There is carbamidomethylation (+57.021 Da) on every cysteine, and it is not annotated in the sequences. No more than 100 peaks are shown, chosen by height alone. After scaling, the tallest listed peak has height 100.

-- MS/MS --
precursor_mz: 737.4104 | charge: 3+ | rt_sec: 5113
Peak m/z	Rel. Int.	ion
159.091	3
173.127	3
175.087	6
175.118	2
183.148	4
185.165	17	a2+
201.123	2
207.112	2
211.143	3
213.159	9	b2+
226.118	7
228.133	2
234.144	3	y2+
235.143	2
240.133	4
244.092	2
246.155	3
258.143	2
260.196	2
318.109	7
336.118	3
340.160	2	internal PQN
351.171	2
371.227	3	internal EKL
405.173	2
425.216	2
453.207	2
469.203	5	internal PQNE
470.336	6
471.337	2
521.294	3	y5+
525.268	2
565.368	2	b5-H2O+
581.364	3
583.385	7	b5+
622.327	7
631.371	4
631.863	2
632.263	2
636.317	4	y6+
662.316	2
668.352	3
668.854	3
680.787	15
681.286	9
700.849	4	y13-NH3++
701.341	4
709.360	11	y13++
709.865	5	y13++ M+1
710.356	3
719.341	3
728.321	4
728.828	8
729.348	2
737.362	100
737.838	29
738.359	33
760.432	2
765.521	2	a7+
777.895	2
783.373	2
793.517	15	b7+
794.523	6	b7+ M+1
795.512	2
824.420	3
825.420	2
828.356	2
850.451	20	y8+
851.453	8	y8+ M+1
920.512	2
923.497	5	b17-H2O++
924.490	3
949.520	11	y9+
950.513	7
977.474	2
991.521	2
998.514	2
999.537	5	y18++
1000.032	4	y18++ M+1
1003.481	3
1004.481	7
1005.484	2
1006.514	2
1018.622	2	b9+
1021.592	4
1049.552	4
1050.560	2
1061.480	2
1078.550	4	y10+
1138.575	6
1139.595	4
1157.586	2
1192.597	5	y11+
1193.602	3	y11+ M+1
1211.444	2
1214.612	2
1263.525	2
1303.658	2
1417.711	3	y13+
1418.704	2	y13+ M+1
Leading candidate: LVEKLPLPQNEVITDSSLSK, probability 0.99
Modifications: none
Molecular formula: C98H168N24O33
Theoretical neutral mass: 2209.2206 Da
Share of listed intensity explained: 30%
Cleavages seen: 10 of 19
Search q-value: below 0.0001
Neutral mass: 2209.209 Da
Order not shown by the fragments: L1-V2, E3-L5, P6-L7, P8-Q9, I13-T14, S16-L18, S19-K20

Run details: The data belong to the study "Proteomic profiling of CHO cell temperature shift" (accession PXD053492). Organism of origin: Cricetulus griseus. Sample conditions: strain: CHO-K1 (monoclonal antibody producing); material: cells; medium: SFM-II; treatment: 37 °C (no shift). Digestion enzyme: trypsin. Recorded with HCD fragmentation (instrument: Orbitrap Eclipse).